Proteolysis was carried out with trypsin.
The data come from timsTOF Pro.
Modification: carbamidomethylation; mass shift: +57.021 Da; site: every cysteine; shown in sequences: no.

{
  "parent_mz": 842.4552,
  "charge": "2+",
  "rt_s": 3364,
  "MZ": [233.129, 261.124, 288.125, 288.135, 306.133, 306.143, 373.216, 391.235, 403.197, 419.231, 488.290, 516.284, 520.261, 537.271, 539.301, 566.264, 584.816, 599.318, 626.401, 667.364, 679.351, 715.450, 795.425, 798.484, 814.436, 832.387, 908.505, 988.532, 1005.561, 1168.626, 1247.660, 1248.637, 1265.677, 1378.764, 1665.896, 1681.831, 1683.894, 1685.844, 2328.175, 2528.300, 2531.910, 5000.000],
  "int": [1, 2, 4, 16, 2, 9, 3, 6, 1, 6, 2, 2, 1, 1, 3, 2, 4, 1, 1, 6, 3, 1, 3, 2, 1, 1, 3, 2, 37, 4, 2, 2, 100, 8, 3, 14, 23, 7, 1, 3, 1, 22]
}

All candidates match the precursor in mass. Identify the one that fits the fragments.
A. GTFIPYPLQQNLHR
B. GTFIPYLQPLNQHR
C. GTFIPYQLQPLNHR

Selected: A, GTFIPYPLQQNLHR. The counts of b and y ions that match are 13 for A, 10 for B and 10 for C.

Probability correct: 99%
Identified fragments: int(PY-CO) at 233.129; int(PY) at 261.124; b3-H2O at 288.135; b3 at 306.143; a4 at 391.235; b4 at 419.231; a5 at 488.290; b5 at 516.284; y4 at 539.301; y9^2+ at 584.816; int(PYPLQ) at 599.318; y5 at 667.364; b6 at 679.351; y6 at 795.425; y7 at 908.505; y8-NH3 at 988.532; y8 at 1005.561; y9 at 1168.626; y10 at 1265.677; y11 at 1378.764; prec at 1683.894